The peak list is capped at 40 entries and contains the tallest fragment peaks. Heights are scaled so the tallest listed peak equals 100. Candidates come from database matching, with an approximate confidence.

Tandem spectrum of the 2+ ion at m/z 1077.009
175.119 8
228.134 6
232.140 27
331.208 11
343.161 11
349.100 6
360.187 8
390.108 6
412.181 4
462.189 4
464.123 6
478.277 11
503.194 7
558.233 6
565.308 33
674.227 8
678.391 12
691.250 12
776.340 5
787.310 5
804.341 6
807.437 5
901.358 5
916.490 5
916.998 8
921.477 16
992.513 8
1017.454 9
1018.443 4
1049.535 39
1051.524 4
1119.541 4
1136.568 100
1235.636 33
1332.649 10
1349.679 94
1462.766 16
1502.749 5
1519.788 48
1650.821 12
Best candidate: LNDC(cam)MGINVSGANEISFVGR
Probability: 99%
Modified residues: carbamidomethylation on C4
Elemental formula: C89H145N27O31S2
Matched intensity: 93%
Cleavages seen: 18 of 19
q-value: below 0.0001
Order not shown by the fragments: L1-N2
What each peak is: 1136.568 = y11, 1349.679 = y13, 1519.788 = y15, 1049.535 = y10, 1235.636 = y12, 565.308 = y5, 232.140 = y2, 921.477 = y8, 1462.766 = y14, 1650.821 = y16, 691.250 = b6, 678.391 = y6, 343.161 = b3, 478.277 = y4, 331.208 = y3, 1332.649 = y13-NH3, 1017.454 = b9, 992.513 = y9, 674.227 = b6-NH3, 175.119 = y1, 503.194 = b4, 228.134 = b2, 390.108 = int. NDC(cam), 464.123 = int. DC(cam)MG, 349.100 = int. C(cam)MG, 804.341 = b7, 787.310 = b7-NH3, 807.437 = y7, 776.340 = a7, 901.358 = b8-NH3, 1502.749 = y15-NH3, 1119.541 = y11-NH3

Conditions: The material is from Bacillus atrophaeus ATCC 9372. The sample: strain: ATCC 9372; material: spores; extract: SDS-PAGE single band, trypsin digest. Digestion: trypsin. Mass spectrometer used: Q Exactive HF.